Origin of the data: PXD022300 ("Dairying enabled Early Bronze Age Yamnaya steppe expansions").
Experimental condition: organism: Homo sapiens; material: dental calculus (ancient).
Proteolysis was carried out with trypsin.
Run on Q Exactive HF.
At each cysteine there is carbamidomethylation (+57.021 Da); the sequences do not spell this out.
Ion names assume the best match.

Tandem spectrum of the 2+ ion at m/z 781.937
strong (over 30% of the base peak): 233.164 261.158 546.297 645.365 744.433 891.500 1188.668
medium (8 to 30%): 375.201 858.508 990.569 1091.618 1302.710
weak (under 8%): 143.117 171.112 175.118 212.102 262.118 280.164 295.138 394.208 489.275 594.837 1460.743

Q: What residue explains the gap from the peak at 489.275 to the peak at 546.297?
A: The residue matching the gap of 57.022 is glycine (G), residue mass 57.021.

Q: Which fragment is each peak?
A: 175.118 [y_1 +R], 489.275 [y_5], 546.297 [y_6 +G], 645.365 [y_7 +V], 744.433 [y_8 +V], 891.500 [y_9 +F], 990.569 [y_10 +V], 1091.618 [y_11 +T], 1188.668 [y_12 +P], 594.837 [y_12++], 1302.710 [y_13 +N], 261.158 [b_2 +LF], 375.201 [b_3 +N], 233.164 [a_2], 143.117 [int. GI-CO], 171.112 [int. GI], 212.102 [int. NP], 262.118 [int. FN]

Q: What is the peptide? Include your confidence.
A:
* LFNPTVFVVGGGISR (secure)

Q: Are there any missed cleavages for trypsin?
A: There are none.

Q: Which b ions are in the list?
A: b2 and b3.

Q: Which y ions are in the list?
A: y1, y5, y6, y7, y8, y9, y10, y11, y12 and y13.